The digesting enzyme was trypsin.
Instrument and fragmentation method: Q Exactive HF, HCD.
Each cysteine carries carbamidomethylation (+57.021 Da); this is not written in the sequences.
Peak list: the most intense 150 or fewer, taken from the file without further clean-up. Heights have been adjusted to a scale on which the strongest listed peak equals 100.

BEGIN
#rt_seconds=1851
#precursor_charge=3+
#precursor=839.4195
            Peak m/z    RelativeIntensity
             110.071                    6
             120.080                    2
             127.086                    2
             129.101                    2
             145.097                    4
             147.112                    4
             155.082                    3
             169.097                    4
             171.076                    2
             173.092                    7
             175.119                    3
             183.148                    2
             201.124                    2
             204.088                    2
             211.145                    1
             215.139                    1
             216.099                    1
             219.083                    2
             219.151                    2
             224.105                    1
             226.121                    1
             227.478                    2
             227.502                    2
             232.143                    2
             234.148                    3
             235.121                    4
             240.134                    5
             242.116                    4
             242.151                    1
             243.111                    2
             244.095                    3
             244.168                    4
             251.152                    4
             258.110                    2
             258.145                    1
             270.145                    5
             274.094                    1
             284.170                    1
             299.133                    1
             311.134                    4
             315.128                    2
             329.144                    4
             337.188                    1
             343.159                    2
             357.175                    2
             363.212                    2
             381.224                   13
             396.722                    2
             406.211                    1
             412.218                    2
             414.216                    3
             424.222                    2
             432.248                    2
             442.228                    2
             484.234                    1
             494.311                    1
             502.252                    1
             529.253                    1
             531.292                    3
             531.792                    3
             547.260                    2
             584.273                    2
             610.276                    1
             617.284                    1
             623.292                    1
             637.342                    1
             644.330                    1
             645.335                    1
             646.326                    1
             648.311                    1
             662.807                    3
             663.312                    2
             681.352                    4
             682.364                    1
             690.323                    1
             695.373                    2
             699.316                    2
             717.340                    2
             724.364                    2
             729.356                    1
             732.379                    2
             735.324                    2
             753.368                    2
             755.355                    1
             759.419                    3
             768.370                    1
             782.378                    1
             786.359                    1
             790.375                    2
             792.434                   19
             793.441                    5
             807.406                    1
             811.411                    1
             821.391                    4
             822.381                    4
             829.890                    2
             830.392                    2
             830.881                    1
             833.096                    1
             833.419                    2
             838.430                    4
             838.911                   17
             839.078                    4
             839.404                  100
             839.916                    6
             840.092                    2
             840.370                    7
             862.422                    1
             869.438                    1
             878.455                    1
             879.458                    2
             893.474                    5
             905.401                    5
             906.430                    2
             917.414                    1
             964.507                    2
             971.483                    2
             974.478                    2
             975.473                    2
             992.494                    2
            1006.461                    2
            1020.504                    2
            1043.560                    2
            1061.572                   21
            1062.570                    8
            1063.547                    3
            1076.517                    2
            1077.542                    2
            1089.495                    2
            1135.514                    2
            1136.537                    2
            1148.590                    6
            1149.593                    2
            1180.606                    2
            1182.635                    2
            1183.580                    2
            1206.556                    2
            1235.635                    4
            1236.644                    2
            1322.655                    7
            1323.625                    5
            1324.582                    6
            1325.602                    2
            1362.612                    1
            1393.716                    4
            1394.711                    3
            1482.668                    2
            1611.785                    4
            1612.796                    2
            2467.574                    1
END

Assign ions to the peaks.
147.11 -> y(1) +K | 284.17 -> y(2) +H | 381.22 -> y(3) +P | 494.31 -> y(4) +I | 695.37 -> y(6) +SN | 792.43 -> y(7) +P | 396.72 -> y(7)^2 | 893.47 -> y(8) +T | 964.51 -> y(9) +A | 1061.57 -> y(10) +P | 531.29 -> y(10)^2 | 1148.59 -> y(11) +S | 1235.64 -> y(12) +S | 1322.66 -> y(13) +S | 1393.72 -> y(14) +A | 1611.79 -> y(16) +SM | 173.09 -> b(2) +AT | 547.26 -> b(6) | 648.31 -> b(7) +T | 992.49 -> b(11) | 129.10 -> y(1)-18 | 363.21 -> y(3)-18 | 1043.56 -> y(10)-18 | 1020.50 -> y(21)-17^2 | 1076.52 -> y(22)-18^2 | 155.08 -> b(2)-18 | 242.12 -> b(3)-18 | 329.14 -> b(4)-18 | 442.23 -> b(5)-18 | 529.25 -> b(6)-18 | 717.34 -> b(8)-18 | 974.48 -> b(11)-18 | 145.10 -> a(2) | 833.42 -> parent-18^3 | 169.10 -> PA internal | 183.15 -> IP-28 internal | 201.12 -> SL internal | 211.15 -> IP internal | 240.13 -> SGI-18 internal | 258.15 -> SGI internal | 270.15 -> PAT internal | 299.13 -> PSN internal | 343.16 -> SSPA internal | 357.18 -> SPAT internal | 412.22 -> PSNI internal | 646.33 -> PSNIPH internal | 110.07 -> imm(H) | 531.79 -> y(10)^2+i | 793.44 -> y(7)+i | 975.47 -> b(11)-18+i | 1062.57 -> y(10)+i | 1149.59 -> y(11)+i | 1236.64 -> y(12)+i | 1394.71 -> y(14)+i | 1612.80 -> y(16)+i

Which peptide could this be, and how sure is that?
ATSSLSTSGISMASSSPATPSNIPHK
Confidence: confident, 99%
Competing matches: none

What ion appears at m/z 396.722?
m/z 396.722 is labelled y(7)^2, which refers to the last 7 residues (PSNIPHK), charge 2+.